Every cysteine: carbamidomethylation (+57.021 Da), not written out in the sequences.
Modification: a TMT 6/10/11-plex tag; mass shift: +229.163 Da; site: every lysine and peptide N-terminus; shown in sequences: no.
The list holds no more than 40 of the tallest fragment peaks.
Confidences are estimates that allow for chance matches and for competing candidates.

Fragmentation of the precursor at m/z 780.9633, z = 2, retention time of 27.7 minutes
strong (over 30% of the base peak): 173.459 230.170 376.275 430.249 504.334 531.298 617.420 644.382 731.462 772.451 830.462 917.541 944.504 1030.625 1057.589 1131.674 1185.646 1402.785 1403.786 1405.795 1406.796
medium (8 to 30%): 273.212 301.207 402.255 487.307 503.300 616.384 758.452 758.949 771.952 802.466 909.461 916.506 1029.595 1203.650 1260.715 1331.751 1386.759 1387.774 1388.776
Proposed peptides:
  AETLWNIQK (prob. 99%)
Modifications: only the fixed ones
Molecular formula: C66[13C]8H119N15[15N]2O19
Theoretical neutral mass: 1559.9077 Da
Precursor error: +2.8 ppm
Intensity explained: 69%
Backbone bonds with an ion: 8 of 8
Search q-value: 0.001
Neutral mass: 1559.912 Da
Residues the ladder does not order: none
Annotation: {"230.170": "tag ion", "273.212": "a1", "301.207": "b1", "376.275": "y1", "402.255": "a2", "430.249": "b2", "487.307": "y2-NH3", "503.300": "a3", "504.334": "y2", "531.298": "b3", "616.384": "a4", "617.420": "y3", "644.382": "b4", "731.462": "y4", "771.952": "prec-H2O^2+", "772.451": "prec-NH3^2+", "802.466": "a5", "830.462": "b5", "916.506": "a6", "917.541": "y5", "944.504": "b6", "1029.595": "a7", "1030.625": "y6", "1057.589": "b7", "1131.674": "y7", "1185.646": "b8", "1260.715": "y8"}

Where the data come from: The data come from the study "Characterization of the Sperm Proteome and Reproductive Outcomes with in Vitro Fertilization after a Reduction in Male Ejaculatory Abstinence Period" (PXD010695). Sample species: Homo sapiens. The study asks why semen from a short ejaculatory abstinence gives better sperm quality and IVF outcomes. Normal men gave a semen sample after 3–7 days of abstinence and a second one after 1–3 hours, and sperm proteomes and protein lysine modifications were compared between the two abstinence periods. Conditions of this sample: material: sperm from semen; clinical group: normal. Digestion enzyme: trypsin. Fragment spectra were generated by HCD and measured on Orbitrap Fusion.